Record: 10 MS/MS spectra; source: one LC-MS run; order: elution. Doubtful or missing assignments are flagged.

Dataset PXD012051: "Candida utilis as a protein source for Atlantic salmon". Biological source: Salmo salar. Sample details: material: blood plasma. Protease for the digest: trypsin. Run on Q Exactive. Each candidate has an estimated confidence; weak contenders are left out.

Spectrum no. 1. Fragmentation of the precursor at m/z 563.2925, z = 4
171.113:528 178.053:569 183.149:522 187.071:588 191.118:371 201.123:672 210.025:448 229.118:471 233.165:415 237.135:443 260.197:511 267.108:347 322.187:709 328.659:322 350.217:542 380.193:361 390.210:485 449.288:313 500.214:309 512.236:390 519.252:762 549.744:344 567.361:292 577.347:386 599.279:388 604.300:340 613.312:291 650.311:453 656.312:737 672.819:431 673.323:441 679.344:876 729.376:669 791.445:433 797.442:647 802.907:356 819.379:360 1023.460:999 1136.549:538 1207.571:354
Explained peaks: 171.113 = b2; 267.108 = int EH; 322.187 = int LHA; 328.659 = y5²⁺; 380.193 = int IEH; 390.210 = y3; 512.236 = y8²⁺; 519.252 = y4; 604.300 = y10²⁺; 656.312 = y5; 672.819 = y11²⁺; 673.323 = y11²⁺ 13C; 679.344 = b6; 729.376 = y12²⁺; 819.379 = y6; 1023.460 = y8; 1136.549 = y9; 1207.571 = y10
Interpretation: AVIEHELLHALGFYHEQSR with an M+1 precursor (good); or AIVEHELLHALGFYHEQSR with an M+1 precursor (speculative)
More than one sequence is compatible with the scan.

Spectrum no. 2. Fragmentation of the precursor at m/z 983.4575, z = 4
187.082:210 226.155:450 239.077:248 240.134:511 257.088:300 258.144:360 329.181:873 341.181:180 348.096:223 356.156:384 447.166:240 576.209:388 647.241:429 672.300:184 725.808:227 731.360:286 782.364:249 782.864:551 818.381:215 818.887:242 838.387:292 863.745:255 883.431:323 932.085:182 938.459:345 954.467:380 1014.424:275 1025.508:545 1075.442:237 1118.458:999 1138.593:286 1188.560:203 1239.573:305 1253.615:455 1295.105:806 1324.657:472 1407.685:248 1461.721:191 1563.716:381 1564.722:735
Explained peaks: 226.155 = int KP; 240.134 = int GLS-H2O; 258.144 = int GLS; 341.181 = int KPD; 348.096 = b3; 447.166 = b4; 576.209 = b5; 647.241 = b6; 672.300 = b12²⁺; 731.360 = y13²⁺; 883.431 = y7; 938.459 = y25³⁺; 954.467 = y8; 1025.508 = y9; 1118.458 = b10; 1138.593 = y10; 1188.560 = y21²⁺; 1253.615 = y11; 1324.657 = y12; 1461.721 = y13
Interpretation: [+43.0058]-GSC[+57.0215]VEAMKPDPKPDGLSEHYDIHADIAAVC[+57.0215]QTFTK (tentative)

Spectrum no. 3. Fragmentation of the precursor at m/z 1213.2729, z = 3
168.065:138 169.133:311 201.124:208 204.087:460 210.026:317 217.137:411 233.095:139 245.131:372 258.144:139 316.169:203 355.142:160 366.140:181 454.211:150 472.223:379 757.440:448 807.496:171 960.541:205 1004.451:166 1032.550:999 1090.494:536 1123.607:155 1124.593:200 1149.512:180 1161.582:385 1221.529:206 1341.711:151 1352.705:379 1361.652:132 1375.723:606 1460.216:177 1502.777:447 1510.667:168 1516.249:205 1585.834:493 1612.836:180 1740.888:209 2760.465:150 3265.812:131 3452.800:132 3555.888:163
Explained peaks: 233.095 = b2; 258.144 = int VSA; 472.223 = b5-H2O; 1032.550 = y10; 1161.582 = y11; 1375.723 = y13; 1460.216 = y27²⁺; 1740.888 = y16
Interpretation: MTVSAVQSEGNSYLSVEIEHVTLEPGGTMTVTLR with an M+2 precursor (tentative)

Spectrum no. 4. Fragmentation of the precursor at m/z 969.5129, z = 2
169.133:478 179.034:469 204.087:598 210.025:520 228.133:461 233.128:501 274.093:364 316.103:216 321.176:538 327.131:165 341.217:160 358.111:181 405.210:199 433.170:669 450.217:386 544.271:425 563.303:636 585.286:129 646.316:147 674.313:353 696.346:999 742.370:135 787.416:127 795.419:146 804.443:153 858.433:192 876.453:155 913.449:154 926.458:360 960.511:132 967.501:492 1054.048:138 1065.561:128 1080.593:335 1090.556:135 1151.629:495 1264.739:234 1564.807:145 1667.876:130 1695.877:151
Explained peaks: 321.176 = y3; 405.210 = int LYQ; 433.170 = int PYGN[+0.9840]; 450.217 = y4; 563.303 = y5; 646.316 = a6; 674.313 = b6; 787.416 = y7-NH3; 804.443 = y7; 858.433 = b8; 960.511 = precursor-H2O²⁺; 967.501 = y8; 1080.593 = y9; 1151.629 = y10; 1564.807 = y14
Interpretation: LPYGN[+0.9840]QLALYQILESSK (fair); or LPYGNQ[+0.9840]LALYQILESSK (speculative)
These differ only in where the modification sits.

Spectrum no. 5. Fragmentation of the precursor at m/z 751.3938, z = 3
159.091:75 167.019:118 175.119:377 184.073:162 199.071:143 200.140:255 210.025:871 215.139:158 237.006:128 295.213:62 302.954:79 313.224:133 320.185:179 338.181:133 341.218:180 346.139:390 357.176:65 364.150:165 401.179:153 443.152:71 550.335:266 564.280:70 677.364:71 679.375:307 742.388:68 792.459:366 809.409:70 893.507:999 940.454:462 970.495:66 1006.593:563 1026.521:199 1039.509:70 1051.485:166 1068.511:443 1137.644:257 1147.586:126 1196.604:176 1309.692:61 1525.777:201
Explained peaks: 175.119 = y1; 200.140 = b2; 295.213 = b3-H2O; 313.224 = b3; 357.176 = int IEN; 940.454 = y7; 1026.521 = y17²⁺; 1051.485 = y8-NH3; 1068.511 = y8; 1196.604 = y9; 1309.692 = y10; 1525.777 = y12
Interpretation: AKIENAVSELKQFIENFDR with an M+1 precursor (tentative); or AKLENAVSELKQFIENFDR with an M+1 precursor (tentative)
Leucine and isoleucine cannot be told apart here.

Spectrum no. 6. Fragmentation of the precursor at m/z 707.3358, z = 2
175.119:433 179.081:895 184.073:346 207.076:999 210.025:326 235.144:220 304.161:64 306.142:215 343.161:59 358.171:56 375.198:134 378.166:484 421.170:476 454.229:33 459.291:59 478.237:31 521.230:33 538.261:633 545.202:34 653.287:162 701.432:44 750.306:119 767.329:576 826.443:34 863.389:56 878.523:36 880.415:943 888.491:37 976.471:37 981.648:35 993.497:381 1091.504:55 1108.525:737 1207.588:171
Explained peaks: 175.119 = y1; 179.081 = a1; 207.076 = b1; 304.161 = y2; 306.142 = b2; 343.161 = int LND; 358.171 = y3-NH3; 375.198 = y3; 421.170 = b3; 521.230 = y4-NH3; 538.261 = y4; 653.287 = y5; 750.306 = y6-NH3; 767.329 = y6; 863.389 = y7-NH3; 880.415 = y7; 976.471 = y8-NH3; 993.497 = y8; 1091.504 = y9-NH3; 1108.525 = y9; 1207.588 = y10
Interpretation: [+43.0058]-YVDILNDYAER (good)

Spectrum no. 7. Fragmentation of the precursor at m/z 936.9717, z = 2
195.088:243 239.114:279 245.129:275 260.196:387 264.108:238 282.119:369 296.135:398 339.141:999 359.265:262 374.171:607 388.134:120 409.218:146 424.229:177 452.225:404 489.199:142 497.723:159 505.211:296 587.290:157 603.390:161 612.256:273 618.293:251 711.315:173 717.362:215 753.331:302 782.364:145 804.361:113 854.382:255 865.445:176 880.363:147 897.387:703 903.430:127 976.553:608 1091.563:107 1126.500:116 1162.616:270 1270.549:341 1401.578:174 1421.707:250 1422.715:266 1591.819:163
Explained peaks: 195.088 = int HG; 245.129 = int PF; 260.196 = y2; 264.108 = b2-H2O; 282.119 = b2; 339.141 = b3; 359.265 = y3; 374.171 = int PFE; 424.229 = a4; 452.225 = b4; 489.199 = int DPFE; 497.723 = b9²⁺; 505.211 = int PFEM; 603.390 = y5; 612.256 = b5; 618.293 = int PFEMI; 717.362 = int PFEMIV; 782.364 = b7; 897.387 = b8; 976.553 = y8; 1162.616 = y10; 1270.549 = b11; 1401.578 = b12; 1421.707 = y12; 1422.715 = y12 13C; 1591.819 = y14
Interpretation: [+43.0058]-THGIC[+57.0215]VADPFEMIVLK (good)

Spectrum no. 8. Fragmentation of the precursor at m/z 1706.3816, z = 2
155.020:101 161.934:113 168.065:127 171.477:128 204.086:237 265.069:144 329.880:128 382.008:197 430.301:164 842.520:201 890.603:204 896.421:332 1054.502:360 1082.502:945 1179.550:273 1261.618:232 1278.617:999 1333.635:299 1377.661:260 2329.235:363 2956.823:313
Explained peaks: 430.301 = y4; 896.421 = b8; 1054.502 = a9; 1082.502 = b9; 1179.550 = b10; 1278.617 = b11; 2329.235 = y22
Interpretation: FASPQLDHWPVPGGHQ[+0.9840]YTLEATSYALLALVK with an M+1 precursor (tentative); or FASPQLDHWPVPGGHQYTLEATSYALLALVK with an M+2 precursor (speculative)
Deamidation and a 13C precursor both add about 1 Da.

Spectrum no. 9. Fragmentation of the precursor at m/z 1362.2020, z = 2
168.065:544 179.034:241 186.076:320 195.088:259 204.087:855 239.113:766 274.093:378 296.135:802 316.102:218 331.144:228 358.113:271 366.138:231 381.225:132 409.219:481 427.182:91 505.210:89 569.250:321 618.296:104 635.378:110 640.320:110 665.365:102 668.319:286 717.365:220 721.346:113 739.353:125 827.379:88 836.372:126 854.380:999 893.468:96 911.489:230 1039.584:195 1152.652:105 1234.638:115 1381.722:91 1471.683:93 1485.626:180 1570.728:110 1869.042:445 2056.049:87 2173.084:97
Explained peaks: 195.088 = int HG; 239.113 = b2; 296.135 = b3; 331.144 = int GIC[+57.0215]; 381.225 = a4; 409.219 = b4; 505.210 = int PFEM; 569.250 = b5; 618.296 = int PFEMI; 635.378 = y5; 640.320 = a6; 668.319 = b6; 717.365 = int PFEMIV; 721.346 = b7-H2O; 739.353 = b7; 836.372 = b8-H2O; 854.380 = b8; 893.468 = y7-H2O; 911.489 = y7; 1039.584 = y8; 1152.652 = y9; 1471.683 = b13; 1570.728 = b14; 1869.042 = y15
Interpretation: THGIC[+57.0215]VADPFEMIVLKEFFIDLK with an M+1 precursor (firm)

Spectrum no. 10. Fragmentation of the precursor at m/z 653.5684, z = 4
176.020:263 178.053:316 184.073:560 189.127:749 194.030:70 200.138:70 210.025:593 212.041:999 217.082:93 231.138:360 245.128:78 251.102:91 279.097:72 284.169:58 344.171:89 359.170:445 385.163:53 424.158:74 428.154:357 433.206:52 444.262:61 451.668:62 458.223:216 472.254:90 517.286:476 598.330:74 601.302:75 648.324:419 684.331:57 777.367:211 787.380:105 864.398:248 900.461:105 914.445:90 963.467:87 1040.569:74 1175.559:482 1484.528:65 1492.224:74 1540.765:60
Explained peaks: 344.171 = y2-NH3; 359.170 = int PFN; 433.206 = int DGIF; 472.254 = int IPFN; 517.286 = y4; 648.324 = y5; 684.331 = int PFNIPD; 777.367 = y6; 864.398 = y7; 963.467 = y8
Interpretation: AEDGIFTDIPFNIPDVSEMGVWR with an M+3 precursor (good)